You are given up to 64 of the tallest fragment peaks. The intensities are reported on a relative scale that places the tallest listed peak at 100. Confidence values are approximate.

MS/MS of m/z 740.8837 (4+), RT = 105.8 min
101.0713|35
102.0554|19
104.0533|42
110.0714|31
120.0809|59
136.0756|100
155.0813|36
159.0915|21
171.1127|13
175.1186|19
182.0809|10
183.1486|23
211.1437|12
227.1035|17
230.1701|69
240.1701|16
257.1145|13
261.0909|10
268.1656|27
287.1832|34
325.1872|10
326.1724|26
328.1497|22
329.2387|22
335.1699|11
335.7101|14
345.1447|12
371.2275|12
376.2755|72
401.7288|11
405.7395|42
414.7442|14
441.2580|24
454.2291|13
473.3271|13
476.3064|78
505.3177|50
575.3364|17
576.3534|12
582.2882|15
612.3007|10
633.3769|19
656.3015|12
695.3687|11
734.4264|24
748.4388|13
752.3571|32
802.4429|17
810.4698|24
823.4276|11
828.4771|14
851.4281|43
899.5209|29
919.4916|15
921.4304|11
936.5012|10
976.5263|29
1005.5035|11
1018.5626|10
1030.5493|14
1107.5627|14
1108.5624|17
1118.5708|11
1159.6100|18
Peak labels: y_1 at 376.2755, y_2 at 505.3177, y_3 at 633.3769, y_4 at 734.4264, y_6 at 919.4916, y_7 at 976.5263, y_8 at 1107.5627, b_1 at 329.2387, b_2 at 476.3064, b_6 at 828.4771, b_7 at 899.5209, b_8 at 1030.5493, b_9 at 1159.6100, b_6-18 at 810.4698, int PLD at 326.1724, int PLDQ at 454.2291, int PLDQQ at 582.2882, int PLDQQL at 695.3687, immonium Q at 101.0713, immonium E at 102.0554, immonium M at 104.0533, immonium F at 120.0809, tag ion at 230.1701, y_8 13C at 1108.5624
Assignment: [TMT6plex]-VFPPASAMEPLDQQLMGGQTQEK[TMT6plex] 0.99
Mods: a TMT 6/10/11-plex tag on the N-terminus and a TMT 6/10/11-plex tag on K23; Molecular formula: C124[13C]8H212N30[15N]2O40S2; Precursor mass error: -4.5 ppm; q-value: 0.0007; Peptide ends: one end was not made by the enzyme

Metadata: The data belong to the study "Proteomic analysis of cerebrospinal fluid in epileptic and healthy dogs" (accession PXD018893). Sample: Canis lupus familiaris. Sample conditions: material: cerebrospinal fluid. Proteolysis: trypsin. The instrument in this experiment was Q Exactive Plus.